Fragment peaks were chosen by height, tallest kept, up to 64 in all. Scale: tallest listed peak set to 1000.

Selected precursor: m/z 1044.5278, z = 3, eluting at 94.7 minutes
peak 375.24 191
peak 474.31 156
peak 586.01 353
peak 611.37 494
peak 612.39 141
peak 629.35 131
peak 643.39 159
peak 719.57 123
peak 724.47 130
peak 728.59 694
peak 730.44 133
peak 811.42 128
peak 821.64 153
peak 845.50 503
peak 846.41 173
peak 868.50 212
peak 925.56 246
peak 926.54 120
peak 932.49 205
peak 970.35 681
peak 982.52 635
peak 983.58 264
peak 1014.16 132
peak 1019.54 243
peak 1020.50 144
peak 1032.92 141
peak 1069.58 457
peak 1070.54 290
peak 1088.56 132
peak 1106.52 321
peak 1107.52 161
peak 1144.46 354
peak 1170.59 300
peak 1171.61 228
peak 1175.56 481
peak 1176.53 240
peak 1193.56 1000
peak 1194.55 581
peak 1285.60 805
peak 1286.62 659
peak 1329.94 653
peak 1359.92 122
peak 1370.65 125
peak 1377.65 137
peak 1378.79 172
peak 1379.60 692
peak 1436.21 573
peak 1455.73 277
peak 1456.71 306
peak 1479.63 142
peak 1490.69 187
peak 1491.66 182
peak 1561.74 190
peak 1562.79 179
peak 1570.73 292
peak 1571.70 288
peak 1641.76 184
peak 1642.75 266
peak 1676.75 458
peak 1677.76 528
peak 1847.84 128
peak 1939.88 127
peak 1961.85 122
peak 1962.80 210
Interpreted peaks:
y3 +ISR 375.24
y4 +V 474.31
y5 +H 611.37
y6 +I 724.47
y7 +S 811.42
y8 +G 868.50
y9 +G 925.56
y10 +G 982.52
y11 +S 1069.58
y12 +T 1170.59
y13 +D 1285.60
y13^2 643.39
y15 +GI 1455.73
y15^2 728.59
y16 +D 1570.73
y17 +A 1641.76
y17^2 821.64
y20^2 +PSL 970.35
y24^2 1144.46
y28^2 1359.92
b4 629.35
b5 +T 730.44
b6 +D 845.50
b7 +S 932.49
b8 +S 1019.54
b9 +S 1106.52
b10 +S 1193.56
b12 +PS 1377.65
b13 +L 1490.69
b14 +A 1561.74
b15 +D 1676.75
b18 +GID 1961.85
b26^2 1329.94
b27^2 +V 1379.60
b28^2 +I 1436.21
b29^2 +S 1479.63
y15-H2O^2 719.57
b9-H2O 1088.56
b10-H2O 1175.56
y12^2 or y18^3 586.01
b27-NH3^2 or b27-H2O^2 1370.65
y5 M+1 612.39
b6 M+1 846.41
y9 M+1 926.54
y10 M+1 983.58
b8 M+1 1020.50
y11 M+1 1070.54
b9 M+1 1107.52
y12 M+1 1171.61
b10 M+1 1194.55
y13 M+1 1286.62
y15 M+1 1456.71
b13 M+1 1491.66
b14 M+1 1562.79
y16 M+1 1571.70
b15 M+1 1677.76
Match: (+229.16)-ALNTTDSSSSPSLADGIDTSGGGSIHVISR - 0.99
PTMs: a TMT 6/10/11-plex tag on the N-terminus
Elemental formula: C126[13C]4H216N37[15N]O51
Calculated mass: 3130.5581 Da
Bonds covered: 25 of 29
Source protein: Nuclear receptor subfamily 2 group C member 2 (NR2C2, P49116)
Position in protein: 319-348
Species: Homo sapiens
Measured neutral mass: 3130.562 Da

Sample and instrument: Species of origin: Homo sapiens. The sample: run type: fraction series; strain: Jurkat; material: cells; health: T-cell acute lymphoblastic leukemia cell line; time: 4 hours; tmt channels: vehicle (DMSO) x3, ALV1 1 µM, ALV2 1 µM; fraction: 2. Protein digestion was performed with trypsin. Mass spectrometer Orbitrap Fusion Lumos, fragmentation CID. Fragments were measured at unit resolution, so match them within 0.5 m/z.